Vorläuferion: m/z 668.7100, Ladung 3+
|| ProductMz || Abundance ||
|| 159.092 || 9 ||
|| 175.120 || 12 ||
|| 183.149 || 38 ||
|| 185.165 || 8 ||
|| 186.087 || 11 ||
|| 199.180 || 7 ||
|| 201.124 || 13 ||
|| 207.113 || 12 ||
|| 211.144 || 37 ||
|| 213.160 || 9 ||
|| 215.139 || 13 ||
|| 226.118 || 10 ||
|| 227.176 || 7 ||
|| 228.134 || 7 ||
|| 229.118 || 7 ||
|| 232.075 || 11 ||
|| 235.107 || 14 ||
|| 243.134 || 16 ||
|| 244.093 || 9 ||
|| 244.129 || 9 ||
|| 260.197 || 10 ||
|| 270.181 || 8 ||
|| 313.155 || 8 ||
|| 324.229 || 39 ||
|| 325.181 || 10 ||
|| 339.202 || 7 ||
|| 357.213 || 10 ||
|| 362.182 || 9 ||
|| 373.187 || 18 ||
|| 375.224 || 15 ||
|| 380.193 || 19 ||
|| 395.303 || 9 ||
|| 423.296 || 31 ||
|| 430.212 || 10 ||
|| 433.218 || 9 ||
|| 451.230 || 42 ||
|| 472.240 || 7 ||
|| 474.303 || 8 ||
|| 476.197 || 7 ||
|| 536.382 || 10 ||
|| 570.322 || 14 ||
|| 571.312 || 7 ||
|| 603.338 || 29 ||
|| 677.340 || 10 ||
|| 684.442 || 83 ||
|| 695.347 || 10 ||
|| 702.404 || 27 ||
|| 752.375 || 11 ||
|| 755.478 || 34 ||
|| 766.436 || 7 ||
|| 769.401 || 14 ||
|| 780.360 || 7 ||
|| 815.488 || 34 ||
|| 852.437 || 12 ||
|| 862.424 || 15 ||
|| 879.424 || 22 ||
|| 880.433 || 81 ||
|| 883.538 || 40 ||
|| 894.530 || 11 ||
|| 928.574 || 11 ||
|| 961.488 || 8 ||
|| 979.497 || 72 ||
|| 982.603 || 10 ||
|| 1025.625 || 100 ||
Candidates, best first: {"ELHAPFGQVPLLVIDDKI": "near certain, 99%"}
Mods: none
Formula: C94H150N22O26
Mass error: -0.5 ppm
Bonds covered: 13 of 17
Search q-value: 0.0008
Protein's organism: Nematostella vectensis
Peak identities:
- 183.149: PL-CO internal
- 185.165: LV-CO internal
- 186.087: GQ internal
- 199.180: LL-CO internal
- 201.124: ID-CO internal
- 211.144: PL internal
- 213.160: LV internal
- 215.139: a2
- 226.118: b4^2
- 227.176: LL internal
- 228.134: QV internal
- 229.118: ID internal
- 243.134: b2
- 244.129: DK internal
- 260.197: y2
- 324.229: PLL internal
- 357.213: y3-H2O
- 362.182: b3-H2O
- 373.187: APFG internal
- 375.224: y3
- 380.193: b3
- 423.296: VPLL internal
- 430.212: PFGQ internal
- 433.218: b4-H2O
- 451.230: b4
- 472.240: y4-H2O
- 536.382: PLLVI internal
- 603.338: y5
- 677.340: b6-H2O
- 695.347: b6
- 702.404: y6
- 752.375: b7
- 815.488: y7
- 852.437: a8
- 862.424: b8-H2O
- 880.433: b8
- 928.574: y8
- 961.488: b9-H2O
- 979.497: b9
- 1025.625: y9

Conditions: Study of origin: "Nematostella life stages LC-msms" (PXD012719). Source organism: Nematostella vectensis. Digest: trypsin. Instrument: Q Exactive. Charge deconvolution was applied to those fragments whose charge was readable.